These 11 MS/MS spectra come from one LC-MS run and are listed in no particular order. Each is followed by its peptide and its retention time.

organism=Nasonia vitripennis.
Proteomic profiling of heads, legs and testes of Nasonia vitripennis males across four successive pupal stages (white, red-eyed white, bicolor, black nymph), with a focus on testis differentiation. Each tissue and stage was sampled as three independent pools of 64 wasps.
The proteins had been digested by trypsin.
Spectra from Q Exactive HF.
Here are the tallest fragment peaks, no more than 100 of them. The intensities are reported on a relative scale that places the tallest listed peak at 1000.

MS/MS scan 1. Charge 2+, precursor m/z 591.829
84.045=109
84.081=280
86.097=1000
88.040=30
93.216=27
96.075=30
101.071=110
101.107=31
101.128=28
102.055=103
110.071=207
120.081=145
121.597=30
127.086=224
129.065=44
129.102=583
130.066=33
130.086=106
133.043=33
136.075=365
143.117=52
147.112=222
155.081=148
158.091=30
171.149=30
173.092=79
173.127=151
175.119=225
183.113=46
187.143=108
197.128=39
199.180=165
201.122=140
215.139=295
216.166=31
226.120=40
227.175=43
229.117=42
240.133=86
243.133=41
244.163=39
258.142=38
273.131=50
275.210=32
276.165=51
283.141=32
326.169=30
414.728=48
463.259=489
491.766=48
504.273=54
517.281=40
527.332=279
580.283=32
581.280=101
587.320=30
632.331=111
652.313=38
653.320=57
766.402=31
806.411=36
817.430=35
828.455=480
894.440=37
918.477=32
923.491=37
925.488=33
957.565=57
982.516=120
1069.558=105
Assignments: y1 +R at 175.119, y2 +T at 276.165, y4 +EV at 504.273, y5 +Q at 632.331, y7 +PV at 828.455, y7^2+ at 414.728, y8^2+ +P at 463.259, y9 +G at 982.516, y9^2+ at 491.766, y10 +S at 1069.558, b2 +LS at 201.122, b3 +G at 258.142, y1-NH3 at 158.091, b2-H2O at 183.113, b3-H2O at 240.133, a2 at 173.127, immonium E-H2O at 84.045, immonium L/I at 86.097, immonium Q at 101.071, immonium E at 102.055
Plausible peptides:
1. LSGPPVQEVTR (prob. 99%)
Recorded at 36.8 min

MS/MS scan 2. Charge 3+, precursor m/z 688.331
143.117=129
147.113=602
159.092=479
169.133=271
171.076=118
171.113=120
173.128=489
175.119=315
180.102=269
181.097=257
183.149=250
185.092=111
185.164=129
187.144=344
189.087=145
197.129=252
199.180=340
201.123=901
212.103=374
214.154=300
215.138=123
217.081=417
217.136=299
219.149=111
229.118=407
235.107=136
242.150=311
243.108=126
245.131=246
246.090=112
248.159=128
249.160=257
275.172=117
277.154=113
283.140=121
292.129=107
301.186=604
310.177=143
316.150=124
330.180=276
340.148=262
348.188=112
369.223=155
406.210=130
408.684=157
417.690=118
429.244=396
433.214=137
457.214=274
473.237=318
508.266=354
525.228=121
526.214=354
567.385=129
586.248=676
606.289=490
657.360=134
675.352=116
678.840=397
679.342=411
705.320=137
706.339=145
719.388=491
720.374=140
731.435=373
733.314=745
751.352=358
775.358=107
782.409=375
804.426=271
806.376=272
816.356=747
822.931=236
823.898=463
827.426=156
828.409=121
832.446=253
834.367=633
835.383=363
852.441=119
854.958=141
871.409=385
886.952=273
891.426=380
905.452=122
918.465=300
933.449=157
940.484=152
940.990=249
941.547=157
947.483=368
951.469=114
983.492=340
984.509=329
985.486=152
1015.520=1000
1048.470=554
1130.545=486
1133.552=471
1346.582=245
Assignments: y1 +K at 147.113, y2 +Y at 310.177, y3 +Y at 473.237, y5 +AL at 657.360, y6 +F at 804.426, y7 +N at 918.465, y8 +P at 1015.520, y8^2+ at 508.266, y9 +D at 1130.545, b4 at 457.214, b5 +E at 586.248, b6 +F at 733.314, b7 +T at 834.367, b7^2+ at 417.690, b8 +V at 933.449, b9 +D at 1048.470, b7-H2O at 816.356, b7-H2O^2+ at 408.684, a7 at 806.376, internal-TVD at 316.150, internal-FTV-H2O at 330.180, internal-FTV at 348.188
Plausible peptides:
1. RQGDEFTVDPNFALYYK (prob. 99%)
Recorded at 73.0 min

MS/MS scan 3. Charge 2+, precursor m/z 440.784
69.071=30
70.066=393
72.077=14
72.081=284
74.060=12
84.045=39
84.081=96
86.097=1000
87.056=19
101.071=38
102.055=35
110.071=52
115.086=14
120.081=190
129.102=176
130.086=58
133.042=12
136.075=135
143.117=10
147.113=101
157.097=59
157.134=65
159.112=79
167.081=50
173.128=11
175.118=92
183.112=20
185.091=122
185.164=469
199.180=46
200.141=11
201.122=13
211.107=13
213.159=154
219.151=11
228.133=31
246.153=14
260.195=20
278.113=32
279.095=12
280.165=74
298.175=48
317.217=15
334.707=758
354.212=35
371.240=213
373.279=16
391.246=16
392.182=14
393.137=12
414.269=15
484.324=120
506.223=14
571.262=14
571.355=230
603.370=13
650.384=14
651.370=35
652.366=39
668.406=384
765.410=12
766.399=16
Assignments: y1 +R at 175.118, y3 +PV at 371.240, y4 +L at 484.324, y5 +S at 571.355, y6 +P at 668.406, y6^2+ at 334.707, y7^2+ +L at 391.246, b2 +VL at 213.159, y3-NH3 at 354.212, a2 at 185.164, internal-PS-CO at 157.097, internal-PS-H2O at 167.081, internal-SL-CO at 173.128, internal-SL-H2O at 183.112, internal-PS at 185.091, internal-SL at 201.122, internal-LPS-H2O at 280.165, internal-LPS at 298.175, immonium P at 70.066, immonium V at 72.081, immonium L/I at 86.097
Plausible peptides:
1. VLPSLPVR (prob. 99%)
Looks chimeric with: INYDLLK (2+, m/z 439.75): y1 at 147.113, b2 at 228.133, y2 at 260.195, y3 at 373.279, b4 at 506.223, y5 at 651.370, y6 at 765.410
Recorded at 52.8 min

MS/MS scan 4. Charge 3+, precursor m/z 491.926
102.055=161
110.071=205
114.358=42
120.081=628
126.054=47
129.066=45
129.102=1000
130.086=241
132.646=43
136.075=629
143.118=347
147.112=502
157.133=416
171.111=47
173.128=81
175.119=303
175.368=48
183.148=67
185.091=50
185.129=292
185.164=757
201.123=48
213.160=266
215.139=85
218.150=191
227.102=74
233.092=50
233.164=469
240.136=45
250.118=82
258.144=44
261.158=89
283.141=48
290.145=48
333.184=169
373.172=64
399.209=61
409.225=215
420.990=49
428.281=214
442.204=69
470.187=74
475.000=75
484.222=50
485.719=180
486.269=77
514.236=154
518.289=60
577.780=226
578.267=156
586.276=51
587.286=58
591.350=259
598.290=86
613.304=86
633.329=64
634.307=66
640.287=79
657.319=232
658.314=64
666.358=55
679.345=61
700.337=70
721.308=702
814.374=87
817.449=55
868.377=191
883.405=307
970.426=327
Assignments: y1 +K at 147.112, y2 +A at 218.150, y4 +PI at 428.281, y5 +Y at 591.350, y7 +PE at 817.449, y7^2+ at 409.225, b2 +AV at 171.111, b6 at 657.319, b8 +PE at 883.405, b8^2+ at 442.204, y1-H2O at 129.102, y1-NH3 at 130.086, y2-NH3 at 201.123, b6-NH3 at 640.287, a2 at 143.118, internal-KED at 373.172, immonium E at 102.055, immonium Y at 136.075
Plausible peptides:
1. AVKEDNPEYPIAK (prob. 99%)
Recorded at 25.7 min

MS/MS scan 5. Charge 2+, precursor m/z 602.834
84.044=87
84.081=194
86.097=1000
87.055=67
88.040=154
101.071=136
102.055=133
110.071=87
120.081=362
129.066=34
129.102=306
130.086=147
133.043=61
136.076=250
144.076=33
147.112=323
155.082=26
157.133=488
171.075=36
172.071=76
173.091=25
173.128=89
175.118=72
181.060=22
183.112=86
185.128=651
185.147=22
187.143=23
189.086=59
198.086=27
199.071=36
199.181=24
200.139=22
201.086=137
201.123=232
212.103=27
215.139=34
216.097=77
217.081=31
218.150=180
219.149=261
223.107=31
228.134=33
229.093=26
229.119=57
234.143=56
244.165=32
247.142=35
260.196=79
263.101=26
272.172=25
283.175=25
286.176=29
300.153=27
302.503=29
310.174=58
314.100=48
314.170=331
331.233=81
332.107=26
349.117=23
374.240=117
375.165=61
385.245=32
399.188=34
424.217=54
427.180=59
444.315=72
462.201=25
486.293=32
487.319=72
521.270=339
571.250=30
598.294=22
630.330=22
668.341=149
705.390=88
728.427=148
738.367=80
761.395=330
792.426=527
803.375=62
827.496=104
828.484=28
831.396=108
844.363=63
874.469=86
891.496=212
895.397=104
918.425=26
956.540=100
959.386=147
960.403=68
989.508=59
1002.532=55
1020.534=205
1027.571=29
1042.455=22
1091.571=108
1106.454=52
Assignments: y1 +K at 147.112, y2 +A at 218.150, y3 +L at 331.233, y4 +L at 444.315, y6 +NM(ox) at 705.390, y7 +S at 792.426, y8 +V at 891.496, y9 +E at 1020.534, y10 +A at 1091.571, b2 +LA at 185.128, b3 +E at 314.170, y1-H2O at 129.102, y1-NH3 at 130.086, y2-H2O at 200.139, y2-NH3 at 201.123, y7-CH4SO at 728.427, y8-CH4SO at 827.496, y8-NH3 at 874.469, y9-CH4SO at 956.540, y9-H2O at 1002.532, y10-CH4SO at 1027.571, a2 at 157.133, a3 at 286.176, internal-AE-CO at 173.091, internal-AE at 201.086, internal-EV at 229.119, internal-AEV at 300.153, internal-SNM(ox) at 349.117, internal-SNM(ox)L at 462.201, immonium E-H2O at 84.044, immonium K-NH3 at 84.081, immonium L/I at 86.097, immonium N at 87.055, immonium E at 102.055
Plausible peptides:
1. LAEVSNM(ox)LLAK (prob. 99%)
Looks chimeric with: VFDC(cam)IM(ox)NYK (2+, m/z 603.27): b2 at 247.142, y2 at 310.174, y3 at 424.217, y4 at 571.250, y6 at 844.363, y8 at 1106.454
Recorded at 47.2 min

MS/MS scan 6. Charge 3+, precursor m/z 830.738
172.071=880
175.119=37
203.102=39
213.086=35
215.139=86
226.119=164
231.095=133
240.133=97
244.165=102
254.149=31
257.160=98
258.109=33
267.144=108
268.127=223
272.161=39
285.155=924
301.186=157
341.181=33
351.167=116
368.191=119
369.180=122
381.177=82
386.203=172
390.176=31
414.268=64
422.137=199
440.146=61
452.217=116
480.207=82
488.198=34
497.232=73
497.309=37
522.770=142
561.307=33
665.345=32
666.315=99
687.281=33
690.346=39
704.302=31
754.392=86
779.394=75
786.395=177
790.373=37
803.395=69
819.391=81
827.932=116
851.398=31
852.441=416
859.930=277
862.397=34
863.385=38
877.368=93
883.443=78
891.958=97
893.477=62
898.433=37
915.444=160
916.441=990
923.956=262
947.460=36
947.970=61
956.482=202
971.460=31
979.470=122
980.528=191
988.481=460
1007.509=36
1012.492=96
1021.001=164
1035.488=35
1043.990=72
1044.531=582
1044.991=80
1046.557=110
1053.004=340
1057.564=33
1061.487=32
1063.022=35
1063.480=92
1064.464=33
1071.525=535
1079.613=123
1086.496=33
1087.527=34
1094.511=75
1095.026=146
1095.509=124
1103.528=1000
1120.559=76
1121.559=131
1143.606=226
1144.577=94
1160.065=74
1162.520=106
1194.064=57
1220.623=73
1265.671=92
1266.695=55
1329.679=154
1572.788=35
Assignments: y2 +PK at 244.165, y3 +G at 301.186, y4 +L at 414.268, y5 +M(ox) at 561.307, y6 +E at 690.346, y7 +E at 819.391, y8 +P at 916.441, y9 +K at 1044.531, y9^2+ at 522.770, y10 +V at 1143.606, y11 +W at 1329.679, y11^2+ at 665.345, y13^2+ +NQ at 786.395, y14^2+ +F at 859.930, y15^2+ +Q at 923.956, y16^2+ +E at 988.481, y17^2+ +E at 1053.004, y18^2+ +T at 1103.528, y19^2+ +L at 1160.065, b2 +NG at 172.071, b3 +L at 285.155, b4 +T at 386.203, b18^2+ at 1095.509, y5-CH4SO at 497.309, y8-CH4SO at 852.441, y8-H2O at 898.433, y10-CH4SO at 1079.613, y13-CH4SO^2+ at 754.392, y14-CH4SO^2+ at 827.932, y15-CH4SO^2+ at 891.958, y15-NH3^2+ at 915.444, y16-CH4SO^2+ at 956.482, y16-H2O^2+ at 979.470, y17-CH4SO^2+ at 1021.001, y17-H2O^2+ at 1043.990, y18-CH4SO^2+ at 1071.525, y18-H2O^2+ at 1094.511, b3-H2O at 267.144, b3-NH3 at 268.127, b4-H2O at 368.191, b4-NH3 at 369.180, b5-H2O at 497.232, b18-H2O^2+ at 1086.496, a3 at 257.160, internal-TE-CO at 203.102, internal-TE-H2O at 213.086, internal-LT at 215.139, internal-TE at 231.095, internal-GLT-H2O at 254.149, internal-EQ at 258.109, internal-GLT at 272.161, internal-QFN at 390.176, internal-TEEQ at 488.198
Plausible peptides:
1. NGLTEEQFNQWVKPEEM(ox)LGPK (prob. 99%)
Looks chimeric with: EYM(ox)VNNLIDVASM(ox)K (2+, m/z 829.89): y3 at 381.177, b3 at 440.146, y4 at 452.217, y6 at 666.315, y7 at 779.394, y10 at 1120.559
Recorded at 68.9 min

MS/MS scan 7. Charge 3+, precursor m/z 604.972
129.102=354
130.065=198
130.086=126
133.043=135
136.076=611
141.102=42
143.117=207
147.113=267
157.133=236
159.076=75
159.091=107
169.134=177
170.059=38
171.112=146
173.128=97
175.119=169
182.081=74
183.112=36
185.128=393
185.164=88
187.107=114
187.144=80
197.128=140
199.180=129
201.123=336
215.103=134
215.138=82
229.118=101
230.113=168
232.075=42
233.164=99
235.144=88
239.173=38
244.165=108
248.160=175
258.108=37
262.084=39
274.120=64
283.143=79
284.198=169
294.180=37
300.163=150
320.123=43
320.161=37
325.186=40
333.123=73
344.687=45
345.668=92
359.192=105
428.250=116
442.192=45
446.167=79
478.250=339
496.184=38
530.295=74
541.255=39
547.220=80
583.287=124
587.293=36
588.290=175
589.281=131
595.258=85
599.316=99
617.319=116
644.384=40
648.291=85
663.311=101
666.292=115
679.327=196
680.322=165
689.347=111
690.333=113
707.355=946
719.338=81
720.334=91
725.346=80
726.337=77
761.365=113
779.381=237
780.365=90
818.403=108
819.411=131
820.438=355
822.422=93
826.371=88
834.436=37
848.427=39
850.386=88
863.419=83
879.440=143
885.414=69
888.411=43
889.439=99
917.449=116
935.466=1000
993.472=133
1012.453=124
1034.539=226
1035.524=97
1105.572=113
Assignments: y1 +K at 147.113, y2 +T at 248.160, y4 +TE at 478.250, y6 +TQ at 707.355, y7 +I at 820.438, y8 +D at 935.466, y9 +V at 1034.539, y10 +A at 1105.572, b2 +IA at 185.128, b3 +V at 284.198, b7 at 779.381, b9 +VD at 993.472, y1-H2O at 129.102, y1-NH3 at 130.086, y3-H2O at 359.192, y5-NH3 at 589.281, y6-H2O at 689.347, y6-NH3^2+ at 345.668, y8-H2O at 917.449, b5-H2O at 530.295, b6-H2O at 690.333, b7-H2O at 761.365, a2 at 157.133, internal-AV-CO at 143.117, internal-AV at 171.112, internal-VD-CO at 187.107, internal-IT-CO at 187.144, internal-IT-H2O at 197.128, internal-DI-CO at 201.123, internal-VD at 215.103, internal-IT at 215.138, internal-DI at 229.118, internal-TQ at 230.113, internal-C(cam)A at 232.075, internal-TC(cam) at 262.084, internal-TC(cam)A at 333.123, internal-C(cam)AVD at 446.167, internal-YTC(cam)A at 496.184, immonium C(cam) at 133.043, immonium Y at 136.076
Plausible peptides:
1. IAVYTC(cam)AVDITQTETK (prob. 99%)
Recorded at 62.6 min

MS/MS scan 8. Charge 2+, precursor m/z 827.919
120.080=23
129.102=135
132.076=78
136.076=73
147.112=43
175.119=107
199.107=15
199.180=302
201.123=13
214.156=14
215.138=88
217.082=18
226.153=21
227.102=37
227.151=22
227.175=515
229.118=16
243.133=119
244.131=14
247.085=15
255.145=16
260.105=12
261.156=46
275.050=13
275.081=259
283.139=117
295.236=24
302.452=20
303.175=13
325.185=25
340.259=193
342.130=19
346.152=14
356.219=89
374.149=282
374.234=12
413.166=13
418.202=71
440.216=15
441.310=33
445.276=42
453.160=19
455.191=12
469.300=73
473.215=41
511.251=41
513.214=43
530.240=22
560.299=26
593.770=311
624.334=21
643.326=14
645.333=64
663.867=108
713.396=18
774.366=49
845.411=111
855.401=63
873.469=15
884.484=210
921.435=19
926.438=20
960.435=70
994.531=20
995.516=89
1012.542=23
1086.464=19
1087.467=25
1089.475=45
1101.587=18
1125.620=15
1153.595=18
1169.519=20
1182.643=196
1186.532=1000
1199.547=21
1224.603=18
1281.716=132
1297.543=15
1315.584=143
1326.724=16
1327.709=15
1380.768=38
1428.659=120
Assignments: y1 +R at 175.119, y3 +QD at 418.202, y5 +NI at 645.333, y6 +E at 774.366, y7 +A at 845.411, y8 +D at 960.435, y9 +E at 1089.475, y10 +P at 1186.532, y10^2+ at 593.770, y11 +E at 1315.584, y12 +L at 1428.659, b2 +IL at 227.175, b3 +L at 340.259, b4 +E at 469.300, a2 at 199.180, a4 at 441.310, internal-EP-CO at 199.107, internal-LE-CO at 215.138, internal-EP at 227.102, internal-LE at 243.133, internal-PED at 342.130, internal-LLE at 356.219, internal-PEDA at 413.166
Plausible peptides:
1. ILLEPEDAENIQDR (prob. 99%)
Looks chimeric with: NC(cam)VVGIQPNIDAINK (2+, m/z 827.93): y1 at 147.112, y2 at 261.156, b2 at 275.081, b3 at 374.149, y4 at 445.276, b4 at 473.215, b5 at 530.240, y5 at 560.299, b6 at 643.326, y8 at 884.484, y9 at 1012.542, y10 at 1125.620, y11 at 1182.643, y12 at 1281.716
Recorded at 59.3 min

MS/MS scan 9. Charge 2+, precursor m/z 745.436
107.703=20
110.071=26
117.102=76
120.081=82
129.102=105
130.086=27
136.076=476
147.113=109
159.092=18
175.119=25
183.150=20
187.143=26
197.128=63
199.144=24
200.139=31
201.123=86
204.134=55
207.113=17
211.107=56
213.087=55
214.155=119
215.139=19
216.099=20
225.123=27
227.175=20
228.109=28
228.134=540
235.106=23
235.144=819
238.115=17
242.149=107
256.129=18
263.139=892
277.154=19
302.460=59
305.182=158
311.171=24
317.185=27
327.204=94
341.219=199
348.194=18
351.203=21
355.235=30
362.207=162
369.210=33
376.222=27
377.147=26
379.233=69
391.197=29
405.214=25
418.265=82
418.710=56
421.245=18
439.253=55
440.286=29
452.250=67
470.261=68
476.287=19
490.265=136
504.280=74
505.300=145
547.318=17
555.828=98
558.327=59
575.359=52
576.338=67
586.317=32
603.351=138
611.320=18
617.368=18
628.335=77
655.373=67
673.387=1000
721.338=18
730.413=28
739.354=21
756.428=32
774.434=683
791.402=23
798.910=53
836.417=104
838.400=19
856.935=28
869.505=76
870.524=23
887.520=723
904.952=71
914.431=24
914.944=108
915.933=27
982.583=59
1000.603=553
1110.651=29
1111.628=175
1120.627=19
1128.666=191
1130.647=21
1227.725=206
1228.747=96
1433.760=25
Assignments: y1 +K at 147.113, y2 +G at 204.134, y3 +T at 305.182, y4 +L at 418.265, y5 +S at 505.300, y6 +A at 576.338, y7 +P at 673.387, y8 +T at 774.434, y9 +L at 887.520, y10 +L at 1000.603, y11 +Q at 1128.666, y12 +V at 1227.725, b2 +YV at 263.139, b3 +V at 362.207, b4 +Q at 490.265, b5 +L at 603.351, y1-H2O at 129.102, y1-NH3 at 130.086, y6-H2O at 558.327, y7-H2O at 655.373, y8-H2O at 756.428, y9-H2O at 869.505, y10-H2O at 982.583, y11-H2O at 1110.651, y11-NH3 at 1111.628, y11-H2O^2+ at 555.828, b5-NH3 at 586.317, a2 at 235.144, a5 at 575.359, internal-LT-CO at 187.143, internal-LT-H2O at 197.128, internal-VV at 199.144, internal-VQ-CO at 200.139, internal-SL at 201.123, internal-QL-CO at 214.155, internal-LT at 215.139, internal-LL at 227.175, internal-VQ at 228.134, internal-QL at 242.149, internal-PAS at 256.129, internal-VVQ at 327.204, internal-VQL at 341.219, internal-QLL at 355.235, internal-PASL at 369.210, internal-VVQL at 440.286, internal-PASLT at 470.261, immonium Y at 136.076
Plausible peptides:
1. YVVQLLTPASLTGK (prob. 99%)
Recorded at 79.4 min

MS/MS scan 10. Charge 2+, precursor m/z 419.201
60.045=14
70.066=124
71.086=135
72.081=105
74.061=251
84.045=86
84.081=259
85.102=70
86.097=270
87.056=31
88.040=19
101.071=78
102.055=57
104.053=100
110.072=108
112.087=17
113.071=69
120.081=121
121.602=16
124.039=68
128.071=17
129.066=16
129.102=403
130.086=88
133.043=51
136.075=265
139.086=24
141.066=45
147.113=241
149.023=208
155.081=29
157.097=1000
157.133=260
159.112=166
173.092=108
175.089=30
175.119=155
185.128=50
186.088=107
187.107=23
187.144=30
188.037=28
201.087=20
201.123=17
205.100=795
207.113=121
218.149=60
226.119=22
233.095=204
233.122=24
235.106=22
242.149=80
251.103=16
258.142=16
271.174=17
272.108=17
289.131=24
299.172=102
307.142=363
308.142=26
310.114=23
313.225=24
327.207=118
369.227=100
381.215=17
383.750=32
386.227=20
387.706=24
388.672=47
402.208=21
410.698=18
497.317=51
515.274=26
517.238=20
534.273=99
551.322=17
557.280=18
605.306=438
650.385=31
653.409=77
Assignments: y1 +K at 147.113, y2 +C(cam) at 307.142, y4 +NI at 534.273, y5 +A at 605.306, b2 +TM at 233.095, y1-H2O at 129.102, y1-NH3 at 130.086, y2-H2O at 289.131, y4-NH3 at 517.238, a1 at 74.061, a2 at 205.100, internal-ANI at 299.172, immonium K-NH3 at 84.081, immonium L/I at 86.097, immonium N at 87.056, immonium M at 104.053, immonium C(cam) at 133.043
Plausible peptides:
1. TMANIC(cam)K (prob. 95%)
Recorded at 18.3 min

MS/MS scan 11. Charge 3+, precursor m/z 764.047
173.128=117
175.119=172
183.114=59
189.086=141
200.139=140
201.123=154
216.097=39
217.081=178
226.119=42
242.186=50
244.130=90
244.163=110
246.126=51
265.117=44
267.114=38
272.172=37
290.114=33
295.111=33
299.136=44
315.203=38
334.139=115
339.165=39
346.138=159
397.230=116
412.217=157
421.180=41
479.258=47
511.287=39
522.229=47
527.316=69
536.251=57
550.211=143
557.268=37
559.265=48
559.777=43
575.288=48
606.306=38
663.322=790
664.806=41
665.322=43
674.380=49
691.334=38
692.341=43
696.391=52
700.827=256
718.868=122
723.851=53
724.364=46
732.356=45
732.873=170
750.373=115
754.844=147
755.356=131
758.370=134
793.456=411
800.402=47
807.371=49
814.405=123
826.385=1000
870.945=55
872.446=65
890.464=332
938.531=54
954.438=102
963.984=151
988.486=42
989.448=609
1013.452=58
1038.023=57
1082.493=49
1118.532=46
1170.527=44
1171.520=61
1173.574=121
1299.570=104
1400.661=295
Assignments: y1 +R at 175.119, y5 at 606.306, y6 +G at 663.322, y7 +Y at 826.385, y8 +Y at 989.448, y12 at 1400.661, y12^2+ at 700.827, y13^2+ +V at 750.373, y15^2+ +LK at 870.945, y17^2+ +GE at 963.984, b2 +DT at 217.081, b4 +FG at 421.180, b5 +E at 550.211, b8 +LKV at 890.464, b11 +PAD at 1173.574, b13^2+ +KY at 732.873, b14^2+ +Y at 814.405, b3-H2O at 346.138, b8-H2O at 872.446, b13-NH3^2+ at 724.364, a2 at 189.086, p-NH3^3+ at 758.370, internal-LK at 242.186, internal-DK at 244.130, internal-FGE at 334.139, internal-PADK at 412.217
Plausible peptides:
1. DTFGELKVPADKYYGAQTMR (prob. 99%)
Recorded at 57.8 min